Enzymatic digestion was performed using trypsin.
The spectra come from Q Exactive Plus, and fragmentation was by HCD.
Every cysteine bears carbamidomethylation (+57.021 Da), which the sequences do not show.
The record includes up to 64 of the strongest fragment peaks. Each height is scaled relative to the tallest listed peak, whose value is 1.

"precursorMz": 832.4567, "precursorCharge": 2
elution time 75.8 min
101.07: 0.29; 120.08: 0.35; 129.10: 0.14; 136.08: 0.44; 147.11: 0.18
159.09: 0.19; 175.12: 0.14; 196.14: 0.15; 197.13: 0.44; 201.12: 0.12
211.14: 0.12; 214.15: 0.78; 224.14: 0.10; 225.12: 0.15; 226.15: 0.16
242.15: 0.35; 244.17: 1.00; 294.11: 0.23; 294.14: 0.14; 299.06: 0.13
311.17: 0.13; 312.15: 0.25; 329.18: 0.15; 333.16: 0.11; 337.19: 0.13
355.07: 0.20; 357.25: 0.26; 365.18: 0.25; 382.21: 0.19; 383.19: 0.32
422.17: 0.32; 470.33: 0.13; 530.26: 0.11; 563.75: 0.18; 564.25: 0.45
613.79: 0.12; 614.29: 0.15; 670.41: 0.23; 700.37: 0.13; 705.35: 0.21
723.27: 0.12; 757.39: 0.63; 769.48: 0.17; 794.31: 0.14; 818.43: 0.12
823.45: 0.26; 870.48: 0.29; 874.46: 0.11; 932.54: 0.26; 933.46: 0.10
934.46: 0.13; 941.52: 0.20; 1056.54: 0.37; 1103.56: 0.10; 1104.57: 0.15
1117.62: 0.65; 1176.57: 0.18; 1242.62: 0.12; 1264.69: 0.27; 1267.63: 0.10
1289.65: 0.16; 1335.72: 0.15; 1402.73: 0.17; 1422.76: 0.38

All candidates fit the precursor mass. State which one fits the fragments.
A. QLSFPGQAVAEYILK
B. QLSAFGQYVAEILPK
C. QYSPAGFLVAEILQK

(B)

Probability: 0.99
Fragment ions: y1 147.11, y2 244.17, y3 357.25, y4 470.33, y6 670.41, y7 769.48, y8 932.54, y10 1117.62, y11 1264.69, y12 1335.72, y13 1422.76, b2 242.15, b3 329.18, y1-H2O 129.10, y2-H2O 226.15, b2-H2O 224.14, b2-NH3 225.12, b3-H2O 311.17, b3-NH3 312.15, b4-H2O 382.21, b4-NH3 383.19, b5-NH3 530.26, b11-H2O 1176.57, b12-H2O 1289.65, b13-H2O 1402.73, a1 101.07, a2 214.15, parent-H2O²⁺ 823.45, int. LS 201.12, int. LP 211.14, int. FGQ 333.16, imm(F) 120.08, imm(Y) 136.08